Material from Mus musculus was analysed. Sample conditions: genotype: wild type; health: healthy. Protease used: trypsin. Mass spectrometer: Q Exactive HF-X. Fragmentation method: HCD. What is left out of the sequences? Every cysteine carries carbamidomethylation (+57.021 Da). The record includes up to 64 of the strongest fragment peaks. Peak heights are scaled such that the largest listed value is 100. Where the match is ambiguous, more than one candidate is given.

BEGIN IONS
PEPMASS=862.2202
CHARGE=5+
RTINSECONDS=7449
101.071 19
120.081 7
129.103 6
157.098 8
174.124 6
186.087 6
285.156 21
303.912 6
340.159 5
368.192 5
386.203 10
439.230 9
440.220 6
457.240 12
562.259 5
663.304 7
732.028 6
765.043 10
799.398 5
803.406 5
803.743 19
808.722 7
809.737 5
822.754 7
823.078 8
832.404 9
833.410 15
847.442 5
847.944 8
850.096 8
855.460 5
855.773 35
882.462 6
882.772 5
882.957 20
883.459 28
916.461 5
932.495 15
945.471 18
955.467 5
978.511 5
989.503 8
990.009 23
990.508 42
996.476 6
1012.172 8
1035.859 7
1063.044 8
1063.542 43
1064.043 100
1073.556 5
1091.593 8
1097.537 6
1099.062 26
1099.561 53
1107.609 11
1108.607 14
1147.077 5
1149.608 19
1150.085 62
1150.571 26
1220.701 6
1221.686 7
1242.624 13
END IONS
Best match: RCPHPLTFDVNNTLHLDYVMAAANLFAQTYGLTGSQDR
How sure: 0.90
Theoretical neutral mass: 4306.0688 Da
Precursor error: -1.0 ppm
Backbone bonds with an ion: 10 of 37
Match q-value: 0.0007
Protein match: Ubiquitin-like modifier-activating enzyme 1 (Uba1, Q02053)
Protein's organism: Mus musculus
Observed mass: 4306.065 Da
Order taken from the database: R1-Y18, A22-L25, F26-Q28, G31-L32, G34-R38
Identified fragments: 101.07 [immonium Q] | 833.41 [y(8)] | 386.20 [a(3)] | 765.04 [b(19)^3] | 832.40 [b(21)^3] | 120.08 [immonium F] | 663.30 [y(6)] | 808.72 [b(20)^3] | 1097.54 [y(10)] | 996.48 [y(9)] | 732.03 [b(18)^3] | 562.26 [y(5)] | 955.47 [b(25)^3] | 1147.08 [b(19)^2]